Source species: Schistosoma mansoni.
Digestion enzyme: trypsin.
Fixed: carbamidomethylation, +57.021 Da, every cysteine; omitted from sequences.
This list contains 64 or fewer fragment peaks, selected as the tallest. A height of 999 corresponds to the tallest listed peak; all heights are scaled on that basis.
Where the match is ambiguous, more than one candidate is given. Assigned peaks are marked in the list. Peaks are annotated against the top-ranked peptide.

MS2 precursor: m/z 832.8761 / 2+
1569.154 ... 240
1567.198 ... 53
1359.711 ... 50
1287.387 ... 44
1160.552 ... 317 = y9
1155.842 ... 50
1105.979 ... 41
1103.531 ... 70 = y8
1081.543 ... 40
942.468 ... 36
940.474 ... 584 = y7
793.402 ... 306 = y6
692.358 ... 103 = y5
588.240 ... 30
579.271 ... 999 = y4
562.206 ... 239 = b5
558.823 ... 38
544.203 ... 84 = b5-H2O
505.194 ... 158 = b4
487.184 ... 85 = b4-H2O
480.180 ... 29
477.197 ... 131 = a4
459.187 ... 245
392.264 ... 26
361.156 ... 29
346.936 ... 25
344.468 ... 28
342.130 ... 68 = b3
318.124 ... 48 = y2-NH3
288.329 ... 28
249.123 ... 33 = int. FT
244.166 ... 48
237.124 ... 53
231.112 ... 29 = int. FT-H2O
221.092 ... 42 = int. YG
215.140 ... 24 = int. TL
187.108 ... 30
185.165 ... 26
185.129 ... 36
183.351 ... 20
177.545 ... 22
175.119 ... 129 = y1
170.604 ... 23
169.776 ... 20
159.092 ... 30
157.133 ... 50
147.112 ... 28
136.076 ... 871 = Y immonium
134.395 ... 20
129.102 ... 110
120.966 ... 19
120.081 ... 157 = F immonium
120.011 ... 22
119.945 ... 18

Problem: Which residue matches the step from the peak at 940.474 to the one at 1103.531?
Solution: The spacing comes out at 163.057. That corresponds to tyrosine (Y), residue mass 163.063.

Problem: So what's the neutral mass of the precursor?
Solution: A neutral mass of 1663.738 Da follows from (m/z − 1.00728) × 2.

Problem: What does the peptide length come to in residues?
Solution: Length: 13 residues.

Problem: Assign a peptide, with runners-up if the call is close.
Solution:
- (-17.03)-QETYGYFTLPFCR - 99%